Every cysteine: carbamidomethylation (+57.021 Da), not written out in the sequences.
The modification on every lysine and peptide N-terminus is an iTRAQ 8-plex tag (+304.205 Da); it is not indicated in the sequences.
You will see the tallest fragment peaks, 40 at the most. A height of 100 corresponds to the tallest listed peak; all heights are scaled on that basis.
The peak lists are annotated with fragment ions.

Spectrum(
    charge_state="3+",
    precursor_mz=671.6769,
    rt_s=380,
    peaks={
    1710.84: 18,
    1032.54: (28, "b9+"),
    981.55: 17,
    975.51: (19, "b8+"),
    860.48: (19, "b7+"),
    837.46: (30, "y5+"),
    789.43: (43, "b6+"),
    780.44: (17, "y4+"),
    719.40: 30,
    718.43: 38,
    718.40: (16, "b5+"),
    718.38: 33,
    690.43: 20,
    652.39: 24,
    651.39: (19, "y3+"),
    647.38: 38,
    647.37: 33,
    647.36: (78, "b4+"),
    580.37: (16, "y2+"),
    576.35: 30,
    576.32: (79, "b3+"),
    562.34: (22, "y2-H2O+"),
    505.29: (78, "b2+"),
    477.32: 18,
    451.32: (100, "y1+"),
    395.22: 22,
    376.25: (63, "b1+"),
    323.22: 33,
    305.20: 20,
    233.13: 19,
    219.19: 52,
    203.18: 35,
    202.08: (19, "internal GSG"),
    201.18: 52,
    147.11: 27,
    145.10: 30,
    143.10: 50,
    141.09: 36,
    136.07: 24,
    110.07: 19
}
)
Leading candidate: AEAAAAADGSGGEAEK, probability 0.99
Modifications: only the fixed ones
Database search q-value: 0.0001
Species: Arachis hypogaea
Neutral mass: 2012.009 Da
Order not fixed by the main ion series: S10-G11

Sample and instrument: Organism of origin: Arachis hypogaea. Experimental condition: run type: fraction series; material: shell; extract: high-pH reversed-phase peptide fraction; itraq channels: mixed treatment conditions. The proteins underwent trypsin digestion. The instrument in this experiment was TripleTOF 5600.